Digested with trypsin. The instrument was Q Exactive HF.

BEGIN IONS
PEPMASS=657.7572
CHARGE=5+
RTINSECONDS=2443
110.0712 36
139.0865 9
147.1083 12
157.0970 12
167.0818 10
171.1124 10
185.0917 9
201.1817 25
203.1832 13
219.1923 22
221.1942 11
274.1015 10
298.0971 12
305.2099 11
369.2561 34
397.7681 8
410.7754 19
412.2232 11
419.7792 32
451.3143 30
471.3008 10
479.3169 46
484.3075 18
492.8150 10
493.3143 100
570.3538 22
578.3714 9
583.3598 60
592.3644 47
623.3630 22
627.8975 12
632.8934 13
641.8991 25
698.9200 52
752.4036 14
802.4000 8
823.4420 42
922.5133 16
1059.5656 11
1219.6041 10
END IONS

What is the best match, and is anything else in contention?
- [iTRAQ8plex]-K[iTRAQ8plex]TFPTVNPSTGDVIC[Carbamidomethyl]HVAEGDK[iTRAQ8plex] | almost certain, 99%

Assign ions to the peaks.
- y1 +K[iTRAQ8plex], 451.3143
- y3 +GD, 623.3630
- y4 +E, 752.4036
- y5 +A, 823.4420
- y5++, 412.2232
- y6 +V, 922.5133
- y7 +H, 1059.5656
- y8 +C[Carbamidomethyl], 1219.6041
- y12++, 802.4000
- b1++ +[iTRAQ8plex]-K[iTRAQ8plex], 369.2561
- b2++ +T, 419.7792
- b3++ +F, 493.3143
- b5++ +PT, 592.3644
- b6++ +V, 641.8991
- b7++ +N, 698.9200
- b2-H2O++, 410.7754
- b3-H2O++, 484.3075
- b5-H2O++, 583.3598
- b6-H2O++, 632.8934
- internal PS-CO, 157.0970
- internal PS-H2O, 167.0818
- internal VA, 171.1124
- internal PS, 185.0917
- internal TGD, 274.1015
- internal C[Carbamidomethyl]H, 298.0971
- H immonium, 110.0712
- cleaved tag, 305.2099